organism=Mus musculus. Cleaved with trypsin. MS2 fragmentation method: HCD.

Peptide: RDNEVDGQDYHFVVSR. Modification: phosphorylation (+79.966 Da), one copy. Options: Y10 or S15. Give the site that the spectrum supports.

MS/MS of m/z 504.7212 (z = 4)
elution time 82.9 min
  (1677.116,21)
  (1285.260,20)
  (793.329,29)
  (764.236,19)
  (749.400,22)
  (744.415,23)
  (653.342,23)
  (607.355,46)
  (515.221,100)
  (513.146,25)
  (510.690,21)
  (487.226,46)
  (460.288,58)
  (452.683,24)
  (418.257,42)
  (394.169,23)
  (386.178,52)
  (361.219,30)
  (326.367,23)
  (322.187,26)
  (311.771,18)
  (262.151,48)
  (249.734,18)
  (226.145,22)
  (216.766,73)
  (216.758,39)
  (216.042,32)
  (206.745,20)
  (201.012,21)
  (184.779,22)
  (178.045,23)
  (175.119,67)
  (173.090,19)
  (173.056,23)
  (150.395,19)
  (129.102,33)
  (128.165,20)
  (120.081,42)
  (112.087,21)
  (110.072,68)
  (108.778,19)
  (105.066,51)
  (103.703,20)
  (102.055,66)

Site assignment: Y10 (RDNEVDGQDY(ph)HFVVSR). Judged by y2 at 262.151, y4 at 460.288 and y5 at 607.355, the fit is to Y10 and not to S15.

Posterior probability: 0.99
Peak assignments: y1 (175.119), y2 (262.151), y3 (361.219), y4 (460.288), y5 (607.355), y6 (744.415), b3 (386.178), b4 (515.221), a4 (487.226), imm. E (102.055), imm. H (110.072), imm. R-NH3 (112.087), imm. F (120.081), imm. Y(ph) (216.042)